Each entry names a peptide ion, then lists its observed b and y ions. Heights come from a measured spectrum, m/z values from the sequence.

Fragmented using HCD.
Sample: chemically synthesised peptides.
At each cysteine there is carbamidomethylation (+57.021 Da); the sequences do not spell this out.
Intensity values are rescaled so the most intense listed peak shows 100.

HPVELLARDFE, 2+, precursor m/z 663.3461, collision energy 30
MZ 148.060 INT 4 (y(1))
MZ 235.119 INT 100 (b(2))
MZ 295.129 INT 3 (y(2))
MZ 334.187 INT 8 (b(3))
MZ 458.772 INT 6 (b(8)^2)
MZ 463.230 INT 5 (b(4))
MZ 516.285 INT 7 (b(9)^2)
MZ 566.257 INT 5 (y(4))
MZ 589.819 INT 17 (b(10)^2)
MZ 594.817 INT 71 (y(10)^2)
MZ 637.294 INT 25 (y(5))
MZ 689.398 INT 4 (b(6))
MZ 750.378 INT 27 (y(6))
MZ 863.462 INT 33 (y(7))
MZ 992.505 INT 84 (y(8))
MZ 1091.573 INT 83 (y(9))
MZ 1188.626 INT 100 (y(10))

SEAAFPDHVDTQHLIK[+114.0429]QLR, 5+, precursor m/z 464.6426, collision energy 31
MZ 175.119 INT 17 (y(1))
MZ 217.082 INT 74 (b(2))
MZ 288.119 INT 16 (b(3))
MZ 288.203 INT 11 (y(2))
MZ 359.156 INT 4 (b(4))
MZ 386.245 INT 3 (y(5)^2)
MZ 416.262 INT 13 (y(3))
MZ 442.787 INT 2 (y(6)^2)
MZ 511.317 INT 13 (y(7)^2)
MZ 534.634 INT 22 (y(12)^3)
MZ 572.976 INT 15 (y(13)^3)
MZ 575.346 INT 2 (y(8)^2)
MZ 605.327 INT 100 (y(14)^3)
MZ 625.870 INT 10 (y(9)^2)
MZ 654.350 INT 37 (y(15)^3)
MZ 658.399 INT 24 (y(4))
MZ 678.029 INT 4 (y(16)^3)
MZ 683.383 INT 21 (y(10)^2)
MZ 732.918 INT 24 (y(11)^2)
MZ 771.484 INT 39 (y(5))
MZ 801.447 INT 20 (y(12)^2)
MZ 858.961 INT 14 (y(13)^2)
MZ 884.568 INT 24 (y(6))
MZ 907.487 INT 15 (y(14)^2)
MZ 1021.627 INT 8 (y(7))

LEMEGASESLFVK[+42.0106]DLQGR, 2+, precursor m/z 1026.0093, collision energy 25
MZ 175.119 INT 5 (y(1))
MZ 232.140 INT 41 (y(2))
MZ 243.134 INT 42 (b(2))
MZ 360.199 INT 33 (y(3))
MZ 374.174 INT 15 (b(3))
MZ 473.283 INT 23 (y(4))
MZ 503.217 INT 14 (b(4))
MZ 560.238 INT 3 (b(5))
MZ 588.310 INT 68 (y(5))
MZ 631.276 INT 22 (b(6))
MZ 718.308 INT 12 (b(7))
MZ 758.416 INT 98 (y(6))
MZ 839.426 INT 11 (y(15)^2)
MZ 847.350 INT 19 (b(8))
MZ 857.484 INT 72 (y(7))
MZ 904.946 INT 21 (y(16)^2)
MZ 934.382 INT 15 (b(9))
MZ 1004.552 INT 100 (y(8))
MZ 1047.466 INT 13 (b(10))
MZ 1117.636 INT 34 (y(9))
MZ 1194.535 INT 12 (b(11))
MZ 1204.668 INT 74 (y(10))
MZ 1293.603 INT 12 (b(12))
MZ 1333.711 INT 34 (y(11))
MZ 1420.743 INT 72 (y(12))
MZ 1463.709 INT 3 (b(13))
MZ 1491.780 INT 13 (y(13))
MZ 1548.802 INT 44 (y(14))
MZ 1677.844 INT 7 (y(15))
MZ 1808.885 INT 6 (y(16))

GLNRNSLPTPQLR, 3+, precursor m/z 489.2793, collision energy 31
MZ 171.113 INT 10 (b(2))
MZ 175.119 INT 6 (y(1))
MZ 257.161 INT 9 (y(4)^2)
MZ 321.670 INT 6 (b(6)^2)
MZ 356.211 INT 14 (y(6)^2)
MZ 378.212 INT 1 (b(7)^2)
MZ 416.262 INT 2 (y(3))
MZ 441.257 INT 3 (b(4))
MZ 513.314 INT 41 (y(4))
MZ 555.300 INT 4 (b(5))
MZ 614.362 INT 13 (y(5))
MZ 642.332 INT 38 (b(6))
MZ 648.363 INT 4 (y(11)^2)
MZ 711.415 INT 100 (y(6))
MZ 755.416 INT 26 (b(7))

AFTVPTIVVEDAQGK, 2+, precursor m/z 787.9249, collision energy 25
MZ 219.113 INT 7 (b(2))
MZ 320.160 INT 24 (b(3))
MZ 403.230 INT 1 (y(4))
MZ 419.229 INT 7 (b(4))
MZ 518.257 INT 2 (y(5))
MZ 578.814 INT 27 (y(11)^2)
MZ 628.348 INT 4 (y(12)^2)
MZ 647.299 INT 3 (y(6))
MZ 746.368 INT 6 (y(7))
MZ 845.436 INT 10 (y(8))
MZ 958.520 INT 3 (y(9))
MZ 1059.568 INT 3 (y(10))
MZ 1156.621 INT 100 (y(11))
MZ 1255.689 INT 3 (y(12))
MZ 1356.737 INT 4 (y(13))

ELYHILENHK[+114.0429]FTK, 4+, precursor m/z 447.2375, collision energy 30
MZ 147.113 INT 25 (y(1))
MZ 248.160 INT 18 (y(2))
MZ 387.716 INT 18 (y(5)^2)
MZ 395.229 INT 15 (y(3))
MZ 444.738 INT 18 (y(6)^2)
MZ 460.918 INT 66 (y(10)^3)
MZ 509.259 INT 38 (y(7)^2)
MZ 515.272 INT 100 (y(11)^3)
MZ 552.967 INT 5 (y(12)^3)
MZ 565.801 INT 43 (y(8)^2)
MZ 622.343 INT 65 (y(9)^2)
MZ 637.367 INT 21 (y(4))
MZ 656.340 INT 6 (b(5))
MZ 690.873 INT 19 (y(10)^2)
MZ 774.426 INT 6 (y(5))
MZ 888.469 INT 7 (y(6))
MZ 1017.511 INT 7 (y(7))
MZ 1130.595 INT 6 (y(8))

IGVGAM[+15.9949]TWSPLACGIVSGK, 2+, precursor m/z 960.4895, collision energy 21
MZ 147.113 INT 5 (y(1))
MZ 204.134 INT 14 (y(2))
MZ 291.166 INT 49 (y(3))
MZ 390.235 INT 37 (y(4))
MZ 398.240 INT 11 (b(5))
MZ 545.275 INT 18 (b(6))
MZ 560.340 INT 18 (y(6))
MZ 646.323 INT 17 (b(7))
MZ 720.371 INT 30 (y(7))
MZ 791.408 INT 25 (y(8))
MZ 797.392 INT 7 (y(15)^2)
MZ 825.903 INT 17 (y(16)^2)
MZ 832.402 INT 40 (b(8))
MZ 875.437 INT 31 (y(17)^2)
MZ 903.948 INT 17 (y(18)^2)
MZ 919.434 INT 34 (b(9))
MZ 1001.545 INT 91 (y(10))
MZ 1088.577 INT 100 (y(11))
MZ 1129.571 INT 16 (b(11))
MZ 1200.608 INT 15 (b(12))
MZ 1274.656 INT 40 (y(12))
MZ 1360.639 INT 7 (b(13))
MZ 1375.704 INT 26 (y(13))
MZ 1417.660 INT 7 (b(14))
MZ 1522.739 INT 14 (y(14))
MZ 1530.744 INT 13 (b(15))
MZ 1629.813 INT 15 (b(16))

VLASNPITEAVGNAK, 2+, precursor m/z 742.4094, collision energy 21
MZ 147.113 INT 2 (y(1))
MZ 213.160 INT 26 (b(2))
MZ 218.150 INT 5 (y(2))
MZ 284.197 INT 20 (b(3))
MZ 332.193 INT 3 (y(3))
MZ 371.229 INT 9 (b(4))
MZ 389.214 INT 22 (y(4))
MZ 485.272 INT 33 (b(5))
MZ 488.283 INT 8 (y(5))
MZ 500.277 INT 9 (y(10)^2)
MZ 557.299 INT 6 (y(11)^2)
MZ 559.320 INT 10 (y(6))
MZ 582.325 INT 2 (b(6))
MZ 600.815 INT 4 (y(12)^2)
MZ 636.333 INT 32 (y(13)^2)
MZ 688.362 INT 9 (y(7))
MZ 692.875 INT 9 (y(14)^2)
MZ 695.409 INT 5 (b(7))
MZ 789.410 INT 17 (y(8))
MZ 796.456 INT 2 (b(8))
MZ 902.494 INT 6 (y(9))
MZ 925.499 INT 2 (b(9))
MZ 996.536 INT 3 (b(10))
MZ 999.547 INT 100 (y(10))
MZ 1095.604 INT 5 (b(11))
MZ 1113.590 INT 16 (y(11))
MZ 1200.622 INT 17 (y(12))
MZ 1266.669 INT 1 (b(13))
MZ 1271.659 INT 19 (y(13))
MZ 1337.706 INT 1 (b(14))

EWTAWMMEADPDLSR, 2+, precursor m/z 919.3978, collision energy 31
MZ 175.119 INT 4 (y(1))
MZ 262.151 INT 6 (y(2))
MZ 316.129 INT 12 (b(2))
MZ 375.235 INT 15 (y(3))
MZ 417.177 INT 10 (b(3))
MZ 488.214 INT 12 (b(4))
MZ 587.315 INT 100 (y(5))
MZ 674.293 INT 8 (b(5))
MZ 675.794 INT 1 (y(11)^2)
MZ 702.342 INT 15 (y(6))
MZ 773.379 INT 21 (y(7))
MZ 805.334 INT 7 (b(6))
MZ 902.421 INT 27 (y(8))
MZ 936.374 INT 2 (b(7))
MZ 1033.462 INT 50 (y(9))
MZ 1164.502 INT 58 (y(10))
MZ 1350.582 INT 30 (y(11))
MZ 1421.619 INT 11 (y(12))
MZ 1522.667 INT 8 (y(13))

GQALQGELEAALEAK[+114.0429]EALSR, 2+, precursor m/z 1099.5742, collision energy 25
MZ 175.119 INT 19 (y(1))
MZ 257.124 INT 33 (b(3))
MZ 262.151 INT 34 (y(2))
MZ 370.208 INT 37 (b(4))
MZ 375.235 INT 22 (y(3))
MZ 446.272 INT 23 (y(4))
MZ 498.267 INT 34 (b(5))
MZ 575.315 INT 41 (y(5))
MZ 684.331 INT 32 (b(7))
MZ 797.415 INT 33 (b(8))
MZ 817.453 INT 26 (y(6))
MZ 888.490 INT 66 (y(7))
MZ 914.974 INT 32 (y(16)^2)
MZ 926.458 INT 33 (b(9))
MZ 971.516 INT 41 (y(17)^2)
MZ 997.495 INT 39 (b(10))
MZ 1007.034 INT 63 (y(18)^2)
MZ 1017.532 INT 68 (y(8))
MZ 1068.532 INT 34 (b(11))
MZ 1071.063 INT 36 (y(19)^2)
MZ 1130.616 INT 73 (y(9))
MZ 1181.616 INT 33 (b(12))
MZ 1201.654 INT 83 (y(10))
MZ 1272.691 INT 100 (y(11))
MZ 1310.659 INT 23 (b(13))
MZ 1401.733 INT 62 (y(12))
MZ 1514.817 INT 44 (y(13))
MZ 1623.834 INT 22 (b(15))
MZ 1700.881 INT 54 (y(15))
MZ 1828.940 INT 31 (y(16))